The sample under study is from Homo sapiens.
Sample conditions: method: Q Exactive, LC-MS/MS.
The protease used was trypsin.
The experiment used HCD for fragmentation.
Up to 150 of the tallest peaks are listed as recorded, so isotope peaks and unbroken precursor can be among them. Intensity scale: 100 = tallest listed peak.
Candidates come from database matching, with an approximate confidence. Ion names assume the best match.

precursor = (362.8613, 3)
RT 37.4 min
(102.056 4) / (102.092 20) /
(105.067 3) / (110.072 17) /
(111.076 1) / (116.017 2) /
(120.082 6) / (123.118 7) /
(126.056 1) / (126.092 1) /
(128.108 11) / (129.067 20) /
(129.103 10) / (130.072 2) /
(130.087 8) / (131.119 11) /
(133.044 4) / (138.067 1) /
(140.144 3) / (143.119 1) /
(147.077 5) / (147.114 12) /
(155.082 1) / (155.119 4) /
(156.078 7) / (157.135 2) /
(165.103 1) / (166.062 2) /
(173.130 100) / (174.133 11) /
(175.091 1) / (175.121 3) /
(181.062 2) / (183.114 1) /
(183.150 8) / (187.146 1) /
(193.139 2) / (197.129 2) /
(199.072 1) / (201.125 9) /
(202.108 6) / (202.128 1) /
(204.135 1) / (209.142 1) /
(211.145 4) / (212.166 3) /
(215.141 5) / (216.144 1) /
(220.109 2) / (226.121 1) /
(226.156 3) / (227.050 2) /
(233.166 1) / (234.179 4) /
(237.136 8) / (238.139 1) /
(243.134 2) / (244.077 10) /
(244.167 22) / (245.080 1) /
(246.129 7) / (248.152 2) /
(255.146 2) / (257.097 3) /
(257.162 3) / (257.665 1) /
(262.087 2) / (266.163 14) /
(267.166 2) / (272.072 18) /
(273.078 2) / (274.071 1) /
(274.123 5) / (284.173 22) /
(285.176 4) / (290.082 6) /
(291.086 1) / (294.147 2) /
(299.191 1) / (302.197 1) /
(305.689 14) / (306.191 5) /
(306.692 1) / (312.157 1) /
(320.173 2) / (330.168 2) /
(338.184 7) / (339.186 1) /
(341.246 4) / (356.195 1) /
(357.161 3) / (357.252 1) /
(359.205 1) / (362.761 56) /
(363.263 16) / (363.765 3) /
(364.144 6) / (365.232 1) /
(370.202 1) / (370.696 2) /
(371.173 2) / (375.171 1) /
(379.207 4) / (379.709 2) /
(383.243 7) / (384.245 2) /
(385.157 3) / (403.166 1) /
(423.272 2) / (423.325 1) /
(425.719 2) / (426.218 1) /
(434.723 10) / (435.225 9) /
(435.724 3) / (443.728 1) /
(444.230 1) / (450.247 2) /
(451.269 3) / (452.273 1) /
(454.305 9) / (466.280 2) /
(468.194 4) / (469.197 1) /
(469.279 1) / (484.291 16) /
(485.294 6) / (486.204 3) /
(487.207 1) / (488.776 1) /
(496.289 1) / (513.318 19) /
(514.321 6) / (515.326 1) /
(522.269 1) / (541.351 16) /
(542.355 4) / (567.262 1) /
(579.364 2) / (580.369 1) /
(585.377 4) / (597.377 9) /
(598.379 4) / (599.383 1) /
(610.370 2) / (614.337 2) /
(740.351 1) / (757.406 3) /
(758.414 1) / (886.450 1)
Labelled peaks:
| m/z | ion |
|---|---|
| 147.114 | y1 +K |
| 284.173 | y2 +H |
| 383.243 | y3 +V |
| 484.291 | y4 +T |
| 597.377 | y5 +L |
| 299.191 | y5^2 |
| 757.406 | y6 +C(+57.02) |
| 379.207 | y6^2 |
| 886.450 | y7 +Q(+0.98) |
| 443.728 | y7^2 |
| 201.125 | b2 +SI |
| 330.168 | b3 +Q(+0.98) |
| 129.103 | y1-H2O |
| 130.087 | y1-NH3 |
| 266.163 | y2-H2O |
| 365.232 | y3-H2O |
| 466.280 | y4-H2O |
| 579.364 | y5-H2O |
| 370.202 | y6-H2O^2 |
| 370.696 | y6-NH3^2 |
| 434.723 | y7-H2O^2 |
| 183.114 | b2-H2O |
| 312.157 | b3-H2O |
| 173.130 | a2 |
| 320.173 | int TVH-H2O |
| 338.184 | int TVH |
| 357.161 | int C(+57.02)LT-H2O |
| 375.171 | int C(+57.02)LT |
| 403.166 | int IQ(+0.98)C(+57.02) |
| 451.269 | int LTVH |
| 110.072 | imm. H |
| 133.044 | imm. C(cam) |
| 111.076 | imm. H+i |
| 174.133 | a2+i |
| 202.128 | b2+i |
| 267.166 | y2-H2O+i |
| 285.176 | y2+i |
| 339.186 | int TVH+i |
| 379.709 | y6^2+i |
| 384.245 | y3+i |
| 435.225 | y7-H2O^2+i |
| 435.724 | y7-H2O^2+2i |
| 444.230 | y7^2+i |
| 452.273 | int LTVH+i |
| 485.294 | y4+i |
| 580.369 | y5-H2O+i |
| 598.379 | y5+i |
| 599.383 | y5+2i |
| 758.414 | y6+i |
Peptide call: SIQ(+0.98)C(+57.02)LTVHK
Confidence: very strong
Not ruled out: none
PTMs: deamidation on Q3 and carbamidomethylation on C4
Elemental formula: C46H79N13O15S
Monoisotopic mass: 1085.5539 Da
Precursor mass error: +7.5 ppm
Bond coverage: 7 of 8
Source protein: WD repeat-containing protein 1 (WDR1, O75083)
Protein's organism: Homo sapiens
Measured neutral mass: 1085.562 Da